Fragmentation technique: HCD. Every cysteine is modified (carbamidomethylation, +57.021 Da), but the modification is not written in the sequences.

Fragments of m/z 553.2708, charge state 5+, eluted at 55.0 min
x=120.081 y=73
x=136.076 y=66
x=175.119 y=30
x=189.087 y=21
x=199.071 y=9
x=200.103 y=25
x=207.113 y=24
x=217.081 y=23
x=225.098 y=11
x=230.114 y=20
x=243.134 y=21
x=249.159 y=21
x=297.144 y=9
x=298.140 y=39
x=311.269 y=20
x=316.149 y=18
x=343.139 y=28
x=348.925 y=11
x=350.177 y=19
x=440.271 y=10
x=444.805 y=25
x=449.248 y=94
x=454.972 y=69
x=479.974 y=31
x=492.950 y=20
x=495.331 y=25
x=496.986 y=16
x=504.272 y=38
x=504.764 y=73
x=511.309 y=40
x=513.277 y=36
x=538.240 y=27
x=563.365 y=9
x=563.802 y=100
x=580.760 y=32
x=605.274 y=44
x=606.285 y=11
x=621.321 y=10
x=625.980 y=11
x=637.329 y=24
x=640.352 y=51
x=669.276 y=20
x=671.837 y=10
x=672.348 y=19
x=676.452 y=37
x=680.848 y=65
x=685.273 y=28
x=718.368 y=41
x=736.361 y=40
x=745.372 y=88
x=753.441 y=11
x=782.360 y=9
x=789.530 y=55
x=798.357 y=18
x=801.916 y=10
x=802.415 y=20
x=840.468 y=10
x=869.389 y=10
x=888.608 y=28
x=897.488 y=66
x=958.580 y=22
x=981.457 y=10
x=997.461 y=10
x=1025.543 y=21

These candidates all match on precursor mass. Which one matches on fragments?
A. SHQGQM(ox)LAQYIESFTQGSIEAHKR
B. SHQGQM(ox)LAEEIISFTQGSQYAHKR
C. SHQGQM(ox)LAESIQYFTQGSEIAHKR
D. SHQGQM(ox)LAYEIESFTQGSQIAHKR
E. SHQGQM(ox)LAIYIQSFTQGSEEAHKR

Option A. Count the b and y ions that match: 23 for A, 9 for B, 17 for C, 9 for D and 11 for E.

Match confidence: almost certain, 99%
Fragment matches: y10 2+ 563.802 | y8 2+ 449.248 | y13 2+ 745.372 | immonium F 120.081 | y9-NH3 2+ 504.764 | y8 897.488 | immonium Y 136.076 | y12 2+ 680.848 | y5 640.352 | y4 511.309 | y13-H2O 2+ 736.361 | y9-H2O 2+ 504.272 | y9 2+ 513.277 | b10 2+ 580.760 | y1 175.119 | b6 2+ 343.139 | b6 685.273 | b5 538.240 | int(AQ) 200.103 | y11 2+ 637.329 | int(ES) 217.081 | int(IE) 243.134 | y9 1025.543 | int(ES-CO) 189.087 | int(TQ) 230.114 | y14 2+ isotope 802.415 | y12-NH3 2+ 672.348 | b7 798.357 | b2 225.098 | y6 753.441 | y7 840.468 | b9 997.461 | b8 869.389 | y3 440.271 | y14 2+ 801.916 | y12-H2O 2+ 671.837 | int(ES-H2O) 199.071